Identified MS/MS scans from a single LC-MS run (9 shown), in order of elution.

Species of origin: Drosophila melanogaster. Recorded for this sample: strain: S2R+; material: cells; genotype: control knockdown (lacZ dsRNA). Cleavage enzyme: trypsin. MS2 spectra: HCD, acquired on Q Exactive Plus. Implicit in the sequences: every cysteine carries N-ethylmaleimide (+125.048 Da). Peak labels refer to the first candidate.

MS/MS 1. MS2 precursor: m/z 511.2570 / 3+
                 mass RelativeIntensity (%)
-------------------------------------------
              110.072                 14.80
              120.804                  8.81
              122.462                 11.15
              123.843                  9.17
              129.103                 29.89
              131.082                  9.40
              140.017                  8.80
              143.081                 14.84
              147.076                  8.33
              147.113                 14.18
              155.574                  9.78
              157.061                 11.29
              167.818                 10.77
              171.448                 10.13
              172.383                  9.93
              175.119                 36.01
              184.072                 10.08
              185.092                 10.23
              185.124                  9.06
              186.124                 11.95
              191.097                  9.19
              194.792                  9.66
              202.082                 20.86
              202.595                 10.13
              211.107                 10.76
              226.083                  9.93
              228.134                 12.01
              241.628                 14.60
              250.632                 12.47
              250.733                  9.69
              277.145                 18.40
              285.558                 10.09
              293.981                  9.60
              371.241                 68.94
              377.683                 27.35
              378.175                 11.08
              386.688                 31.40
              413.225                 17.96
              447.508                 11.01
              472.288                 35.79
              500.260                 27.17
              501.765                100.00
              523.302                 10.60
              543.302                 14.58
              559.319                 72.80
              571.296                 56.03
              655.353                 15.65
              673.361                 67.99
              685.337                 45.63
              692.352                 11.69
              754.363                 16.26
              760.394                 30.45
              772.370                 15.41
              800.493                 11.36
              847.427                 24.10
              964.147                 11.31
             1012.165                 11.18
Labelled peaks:
175.119	y1
371.241	y3
186.124	y3++
472.288	y4
559.319	y5
673.361	y6
760.394	y7
847.427	y8
413.225	b3
500.260	b4
250.632	b4++
571.296	b5
685.337	b6
772.370	b7
386.688	b7++
228.134	y4-NH3++
655.353	y6-H2O
241.628	b4-H2O++
277.145	b5-H2O++
754.363	b7-H2O
377.683	b7-H2O++
378.175	b7-NH3++
543.302	a5
184.072	int NS-H2O
202.082	int NS
Call: RQQSANSSNSTPVR - confident
Formula: C59H102N24O24
Error: -0.5 ppm
Matched intensity: 62%
Cleavages seen: 10 of 13
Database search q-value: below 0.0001

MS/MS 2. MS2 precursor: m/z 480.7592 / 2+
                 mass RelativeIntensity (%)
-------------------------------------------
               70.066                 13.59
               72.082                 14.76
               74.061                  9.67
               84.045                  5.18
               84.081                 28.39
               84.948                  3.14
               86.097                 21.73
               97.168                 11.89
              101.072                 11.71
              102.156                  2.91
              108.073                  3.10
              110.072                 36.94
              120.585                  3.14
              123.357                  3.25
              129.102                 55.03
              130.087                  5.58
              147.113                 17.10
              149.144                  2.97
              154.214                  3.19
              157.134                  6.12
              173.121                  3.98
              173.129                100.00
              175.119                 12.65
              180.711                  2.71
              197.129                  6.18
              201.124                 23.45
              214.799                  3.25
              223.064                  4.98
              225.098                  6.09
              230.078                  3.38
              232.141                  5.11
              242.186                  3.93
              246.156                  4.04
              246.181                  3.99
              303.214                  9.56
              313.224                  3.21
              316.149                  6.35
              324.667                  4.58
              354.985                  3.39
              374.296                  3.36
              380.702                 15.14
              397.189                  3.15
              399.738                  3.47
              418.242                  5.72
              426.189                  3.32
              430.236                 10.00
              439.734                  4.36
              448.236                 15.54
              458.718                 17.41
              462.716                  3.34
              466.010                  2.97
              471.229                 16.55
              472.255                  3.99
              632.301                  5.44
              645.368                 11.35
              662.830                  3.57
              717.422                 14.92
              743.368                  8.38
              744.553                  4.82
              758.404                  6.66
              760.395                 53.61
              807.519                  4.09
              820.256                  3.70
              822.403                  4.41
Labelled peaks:
147.113	y1
303.214	y2
418.242	y3
645.368	y5
760.395	y6
380.702	y6++
430.236	y7++
201.124	b2
316.149	b3
129.102	y1-H2O
130.087	y1-NH3
743.368	y6-NH3
74.061	a1
173.129	a2
230.078	int DN
72.082	V immonium
84.081	K-NH3 immonium
86.097	L/I immonium
Call: TVDNLDRK - confident
Formula: C39H69N13O15
Error: +0.2 ppm
Matched intensity: 57%
Cleavages seen: 6 of 7
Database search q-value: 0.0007

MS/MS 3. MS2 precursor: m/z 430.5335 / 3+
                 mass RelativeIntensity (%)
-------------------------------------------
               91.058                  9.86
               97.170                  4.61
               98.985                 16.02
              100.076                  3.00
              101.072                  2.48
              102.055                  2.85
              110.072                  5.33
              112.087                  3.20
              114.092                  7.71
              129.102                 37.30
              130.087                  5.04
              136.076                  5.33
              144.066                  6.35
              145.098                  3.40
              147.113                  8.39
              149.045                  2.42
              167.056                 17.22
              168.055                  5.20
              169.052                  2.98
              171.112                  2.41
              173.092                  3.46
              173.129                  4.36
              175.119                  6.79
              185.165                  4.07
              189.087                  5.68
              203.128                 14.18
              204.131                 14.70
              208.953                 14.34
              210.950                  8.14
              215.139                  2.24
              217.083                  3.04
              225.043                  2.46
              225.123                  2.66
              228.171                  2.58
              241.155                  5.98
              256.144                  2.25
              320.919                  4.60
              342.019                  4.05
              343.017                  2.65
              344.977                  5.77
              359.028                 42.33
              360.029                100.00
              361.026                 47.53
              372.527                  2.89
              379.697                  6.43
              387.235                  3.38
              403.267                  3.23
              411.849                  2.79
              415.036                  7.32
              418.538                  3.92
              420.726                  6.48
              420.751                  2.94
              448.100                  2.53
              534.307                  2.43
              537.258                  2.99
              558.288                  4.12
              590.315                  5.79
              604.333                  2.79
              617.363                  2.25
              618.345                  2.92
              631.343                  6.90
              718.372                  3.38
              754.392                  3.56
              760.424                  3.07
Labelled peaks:
147.113	y1
403.267	y4
534.307	y5
754.392	y7
537.258	y10++
217.083	b2
129.102	y1-H2O
130.087	y1-NH3
189.087	a2
136.076	Y immonium
Call: DTATM[Oxidation]GYMAGKK - fairly confident
Formula: C53H88N14O19S2
Error: -0.4 ppm
Matched intensity: 14%
Cleavages seen: 5 of 11
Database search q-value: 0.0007

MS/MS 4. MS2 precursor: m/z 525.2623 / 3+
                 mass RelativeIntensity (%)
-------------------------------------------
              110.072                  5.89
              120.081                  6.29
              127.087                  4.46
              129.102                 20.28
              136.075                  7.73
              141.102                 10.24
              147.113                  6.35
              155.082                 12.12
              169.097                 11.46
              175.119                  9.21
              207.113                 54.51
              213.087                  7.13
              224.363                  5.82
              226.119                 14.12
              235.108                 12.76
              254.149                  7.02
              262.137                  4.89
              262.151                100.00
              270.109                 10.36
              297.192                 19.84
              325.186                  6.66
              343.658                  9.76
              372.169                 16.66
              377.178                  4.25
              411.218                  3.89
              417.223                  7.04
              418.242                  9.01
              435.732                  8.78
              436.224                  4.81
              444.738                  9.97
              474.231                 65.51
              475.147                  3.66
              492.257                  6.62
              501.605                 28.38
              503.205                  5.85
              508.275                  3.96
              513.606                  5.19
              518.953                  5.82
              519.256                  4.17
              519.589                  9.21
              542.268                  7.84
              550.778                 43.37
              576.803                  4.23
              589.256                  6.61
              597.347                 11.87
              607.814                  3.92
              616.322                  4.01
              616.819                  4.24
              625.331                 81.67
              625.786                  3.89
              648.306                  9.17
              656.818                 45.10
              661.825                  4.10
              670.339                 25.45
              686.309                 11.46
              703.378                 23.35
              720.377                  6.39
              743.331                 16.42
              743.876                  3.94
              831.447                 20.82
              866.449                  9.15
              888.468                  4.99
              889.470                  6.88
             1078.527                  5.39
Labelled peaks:
175.119	y1
262.151	y2
377.178	y3
474.231	y4
589.256	y5
686.309	y6
343.658	y6++
743.331	y7
372.169	y7++
670.339	y12++
743.876	y13++
235.108	b2
492.257	b4
831.447	b7
888.468	b8
444.738	b8++
550.778	b10++
656.818	b12++
661.825	y12-NH3++
435.732	b8-H2O++
542.268	b10-NH3++
648.306	b12-NH3++
207.113	a2
519.256	prec-H2O+++
519.589	prec-NH3+++
127.087	int GP-CO
155.082	int GP
213.087	int PD
270.109	int GPD
120.081	F immonium
Call: SFTRPNKGPDPDSR - confident
Formula: C66H104N22O23
Error: +0.4 ppm
Matched intensity: 60%
Cleavages seen: 10 of 13
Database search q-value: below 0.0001

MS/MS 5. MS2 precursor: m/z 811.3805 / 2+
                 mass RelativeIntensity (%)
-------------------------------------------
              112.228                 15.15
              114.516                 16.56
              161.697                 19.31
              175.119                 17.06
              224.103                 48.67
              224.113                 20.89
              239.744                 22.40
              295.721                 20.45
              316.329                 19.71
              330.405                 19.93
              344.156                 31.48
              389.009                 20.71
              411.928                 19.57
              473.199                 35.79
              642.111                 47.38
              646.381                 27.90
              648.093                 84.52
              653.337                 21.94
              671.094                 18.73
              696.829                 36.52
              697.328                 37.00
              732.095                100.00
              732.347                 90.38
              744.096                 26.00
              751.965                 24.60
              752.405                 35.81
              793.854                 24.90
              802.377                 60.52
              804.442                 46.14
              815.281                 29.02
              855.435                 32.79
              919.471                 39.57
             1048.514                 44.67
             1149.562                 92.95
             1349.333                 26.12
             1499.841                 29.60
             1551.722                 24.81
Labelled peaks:
646.381	y5
804.442	y7
919.471	y8
1048.514	y9
1149.562	y10
696.829	y12++
732.347	y13++
344.156	b4
473.199	b5
802.377	prec-H2O++
697.328	y12++ M+1
Call: ASANETEDASEKLEK - confident
Formula: C65H108N18O30
Error: -0.9 ppm
Matched intensity: 41%
Cleavages seen: 8 of 14
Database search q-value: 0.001

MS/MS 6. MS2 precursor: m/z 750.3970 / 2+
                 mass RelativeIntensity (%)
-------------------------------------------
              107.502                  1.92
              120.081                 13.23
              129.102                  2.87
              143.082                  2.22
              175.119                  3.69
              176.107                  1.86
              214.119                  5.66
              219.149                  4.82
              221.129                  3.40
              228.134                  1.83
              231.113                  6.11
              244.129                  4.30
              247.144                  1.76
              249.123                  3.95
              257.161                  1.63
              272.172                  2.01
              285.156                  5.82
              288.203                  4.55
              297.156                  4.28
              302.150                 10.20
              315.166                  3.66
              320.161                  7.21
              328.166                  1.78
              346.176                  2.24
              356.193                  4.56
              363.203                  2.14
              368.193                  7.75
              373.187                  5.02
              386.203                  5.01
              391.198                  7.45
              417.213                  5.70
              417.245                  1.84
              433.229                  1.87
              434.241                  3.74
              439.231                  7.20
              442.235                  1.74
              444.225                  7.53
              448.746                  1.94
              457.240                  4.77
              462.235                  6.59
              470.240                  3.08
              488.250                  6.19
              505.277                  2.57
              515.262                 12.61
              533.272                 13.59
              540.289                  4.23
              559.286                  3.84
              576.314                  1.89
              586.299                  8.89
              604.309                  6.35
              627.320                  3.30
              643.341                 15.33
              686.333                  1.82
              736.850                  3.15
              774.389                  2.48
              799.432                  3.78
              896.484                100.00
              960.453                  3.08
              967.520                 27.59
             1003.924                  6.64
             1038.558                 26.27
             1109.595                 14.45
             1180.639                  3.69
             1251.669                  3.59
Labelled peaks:
175.119	y1
288.203	y2
417.245	y3
643.341	y5
799.432	y7
896.484	y8
448.746	y8++
967.520	y9
1038.558	y10
1109.595	y11
1180.639	y12
1251.669	y13
249.123	b2
320.161	b3
391.198	b4
462.235	b5
533.272	b6
604.309	b7
231.113	b2-H2O
302.150	b3-H2O
373.187	b4-H2O
444.225	b5-H2O
515.262	b6-H2O
586.299	b7-H2O
221.129	a2
363.203	a4
434.241	a5
505.277	a6
576.314	a7
143.082	int AA
214.119	int AAA
244.129	int TAA
285.156	int AAAA
297.156	int AAPG
315.166	int TAAA
120.081	F immonium
Call: FTAAAAAPGVPEELR - confident
Formula: C67H106N18O21
Error: +1.0 ppm
Matched intensity: 78%
Cleavages seen: 11 of 14
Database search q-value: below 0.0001

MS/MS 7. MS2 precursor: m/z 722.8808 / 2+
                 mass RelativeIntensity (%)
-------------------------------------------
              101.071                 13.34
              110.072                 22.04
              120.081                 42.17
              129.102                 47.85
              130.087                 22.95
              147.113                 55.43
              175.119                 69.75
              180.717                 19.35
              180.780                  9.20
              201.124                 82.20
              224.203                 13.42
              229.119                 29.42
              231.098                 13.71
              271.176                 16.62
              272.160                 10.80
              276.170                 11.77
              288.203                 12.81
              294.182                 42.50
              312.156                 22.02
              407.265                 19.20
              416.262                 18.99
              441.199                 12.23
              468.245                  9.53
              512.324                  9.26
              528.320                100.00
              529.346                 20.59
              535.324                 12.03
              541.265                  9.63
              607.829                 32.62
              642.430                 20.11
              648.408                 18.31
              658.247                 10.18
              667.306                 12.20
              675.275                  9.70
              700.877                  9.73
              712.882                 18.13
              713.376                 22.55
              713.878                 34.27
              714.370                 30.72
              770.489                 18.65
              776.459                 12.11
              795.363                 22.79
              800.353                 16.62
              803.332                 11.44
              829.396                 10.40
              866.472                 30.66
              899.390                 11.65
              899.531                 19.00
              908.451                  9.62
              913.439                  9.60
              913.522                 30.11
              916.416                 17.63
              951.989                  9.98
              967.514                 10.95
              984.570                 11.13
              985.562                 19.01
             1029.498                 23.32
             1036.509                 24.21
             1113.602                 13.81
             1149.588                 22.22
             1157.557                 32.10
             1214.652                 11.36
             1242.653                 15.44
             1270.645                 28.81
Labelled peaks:
175.119	y1
288.203	y2
416.262	y3
529.346	y4
642.430	y5
770.489	y6
899.531	y7
528.320	y8++
675.275	b5
803.332	b6
916.416	b7
1029.498	b8
1157.557	b9
1270.645	b10
271.176	y2-NH3
512.324	y4-NH3
658.247	b5-NH3
899.390	b7-NH3
1242.653	a10
713.878	prec-H2O++
714.370	prec-NH3++
101.071	Q immonium
Call: [Gln->pyro-Glu]-QYDREQLLQLR - confident
Formula: C63H101N19O20
Error: +0.0 ppm
Matched intensity: 38%
Cleavages seen: 8 of 10
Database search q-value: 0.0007
Probable second peptide in the scan: DLTEAHQLQLFK, 2+, precursor 721.89. Ions: y1 147.113, b2 229.119, y2 294.182, y3 407.265, y4 535.324, y5 648.408, b6 667.306, b7 795.363, b8 908.451, y7 913.522, y8 984.570, b9 1036.509, y9 1113.602, b10 1149.588, y10 1214.652

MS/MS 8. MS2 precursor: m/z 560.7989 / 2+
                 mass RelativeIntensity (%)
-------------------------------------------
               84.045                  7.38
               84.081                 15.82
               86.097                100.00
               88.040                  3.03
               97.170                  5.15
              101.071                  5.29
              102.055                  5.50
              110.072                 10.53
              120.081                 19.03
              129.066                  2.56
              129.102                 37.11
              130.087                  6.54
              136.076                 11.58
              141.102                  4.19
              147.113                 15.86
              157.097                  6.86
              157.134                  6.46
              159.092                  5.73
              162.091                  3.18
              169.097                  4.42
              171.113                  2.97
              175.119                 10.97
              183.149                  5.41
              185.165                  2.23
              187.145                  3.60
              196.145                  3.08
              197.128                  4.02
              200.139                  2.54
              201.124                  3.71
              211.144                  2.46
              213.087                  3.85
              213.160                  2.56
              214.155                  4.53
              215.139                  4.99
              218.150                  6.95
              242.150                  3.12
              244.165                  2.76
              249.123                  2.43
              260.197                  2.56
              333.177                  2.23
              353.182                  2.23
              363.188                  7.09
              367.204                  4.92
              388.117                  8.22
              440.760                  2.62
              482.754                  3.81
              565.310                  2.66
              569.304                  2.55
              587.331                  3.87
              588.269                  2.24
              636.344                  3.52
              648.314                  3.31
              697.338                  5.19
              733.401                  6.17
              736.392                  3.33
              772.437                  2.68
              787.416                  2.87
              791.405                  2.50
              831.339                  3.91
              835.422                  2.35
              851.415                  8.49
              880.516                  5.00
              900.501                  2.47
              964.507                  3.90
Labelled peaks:
147.113	y1
363.188	y3
736.392	y6
851.415	y7
964.507	y8
482.754	y8++
157.097	b2
130.087	y1-NH3
787.416	y7-CH4SO
900.501	y8-CH4SO
129.102	a2
185.165	int VI-CO
201.124	int IS
213.160	int VI
84.045	E-H2O immonium
84.081	K-NH3 immonium
86.097	L/I immonium
88.040	D immonium
102.055	E immonium
Call: GVIDM[Oxidation]IISEK - confident
Formula: C48H85N11O17S
Error: -1.2 ppm
Matched intensity: 53%
Cleavages seen: 5 of 9
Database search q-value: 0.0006

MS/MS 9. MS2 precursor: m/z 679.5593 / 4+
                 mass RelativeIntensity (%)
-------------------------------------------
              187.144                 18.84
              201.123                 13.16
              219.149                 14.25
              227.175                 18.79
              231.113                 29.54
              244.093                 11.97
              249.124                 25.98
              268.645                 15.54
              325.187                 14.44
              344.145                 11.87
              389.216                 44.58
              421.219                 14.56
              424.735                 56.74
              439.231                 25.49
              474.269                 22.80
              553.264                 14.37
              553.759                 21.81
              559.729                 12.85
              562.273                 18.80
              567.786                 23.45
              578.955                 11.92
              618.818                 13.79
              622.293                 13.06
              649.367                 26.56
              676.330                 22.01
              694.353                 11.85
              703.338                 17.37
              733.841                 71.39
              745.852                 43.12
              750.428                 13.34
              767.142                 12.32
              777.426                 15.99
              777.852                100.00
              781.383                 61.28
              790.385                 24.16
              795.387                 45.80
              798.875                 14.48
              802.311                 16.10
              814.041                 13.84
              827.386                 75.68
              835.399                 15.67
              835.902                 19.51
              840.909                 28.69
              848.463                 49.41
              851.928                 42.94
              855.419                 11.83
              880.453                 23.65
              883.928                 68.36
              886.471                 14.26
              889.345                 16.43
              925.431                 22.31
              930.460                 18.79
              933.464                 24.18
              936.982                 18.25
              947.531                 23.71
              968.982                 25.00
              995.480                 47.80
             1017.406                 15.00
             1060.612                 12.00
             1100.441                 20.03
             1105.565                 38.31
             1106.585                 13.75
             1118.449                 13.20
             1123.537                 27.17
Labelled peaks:
694.353	y5
781.383	y6
880.453	y7
995.480	y8
1123.537	y9
562.273	y9++
618.818	y10++
676.330	y11++
733.841	y12++
790.385	y13++
840.909	y14++
553.264	y9-H2O++
553.759	y9-NH3++
802.311	b6-H2O
889.345	b7-H2O
1017.406	b8-H2O
1118.449	b9-H2O
559.729	b9-H2O++
249.124	a2
344.145	int LDD
Call: EFYDHQSQTLDDIQDVSDEFKR - fairly confident
Formula: C117H171N31O44
Error: -0.6 ppm
Matched intensity: 30%
Cleavages seen: 10 of 21
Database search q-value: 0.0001